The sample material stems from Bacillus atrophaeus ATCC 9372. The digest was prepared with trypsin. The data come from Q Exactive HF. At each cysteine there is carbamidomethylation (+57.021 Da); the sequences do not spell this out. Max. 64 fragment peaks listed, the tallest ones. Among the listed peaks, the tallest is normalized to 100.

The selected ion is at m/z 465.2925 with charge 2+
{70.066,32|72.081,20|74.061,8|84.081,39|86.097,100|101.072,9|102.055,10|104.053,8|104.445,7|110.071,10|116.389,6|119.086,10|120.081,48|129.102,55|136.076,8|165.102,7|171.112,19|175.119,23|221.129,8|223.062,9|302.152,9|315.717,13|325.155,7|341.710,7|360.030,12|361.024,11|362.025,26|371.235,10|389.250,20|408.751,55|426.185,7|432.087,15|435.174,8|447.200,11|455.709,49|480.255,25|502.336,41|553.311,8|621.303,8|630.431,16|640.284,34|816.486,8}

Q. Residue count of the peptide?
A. Peptide length = 8 residues.

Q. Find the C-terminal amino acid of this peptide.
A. Arginine, written R.

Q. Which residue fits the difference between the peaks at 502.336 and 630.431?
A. Gap 128.095: lysine (K), residue mass 128.095.

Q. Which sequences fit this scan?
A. IGEKITLR, probability 0.99

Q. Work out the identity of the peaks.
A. immonium T 74.061, immonium K-NH3 84.081, immonium L/I 86.097, immonium E 102.055, b2 171.112, y1 175.119, y5++ 315.717, y3-H2O 371.235, y3 389.250, y7++ 408.751, y4 502.336, y5 630.431, y7 816.486

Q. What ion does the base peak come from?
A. The signal at m/z 86.097 corresponds to immonium L/I, namely the immonium ion of leucine or isoleucine.

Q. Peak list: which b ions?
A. b2.

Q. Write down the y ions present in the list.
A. y1, y3, y4, y5 and y7.

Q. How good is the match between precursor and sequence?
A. Since the calculated m/z is 465.2926, the error works out to -0.1 ppm.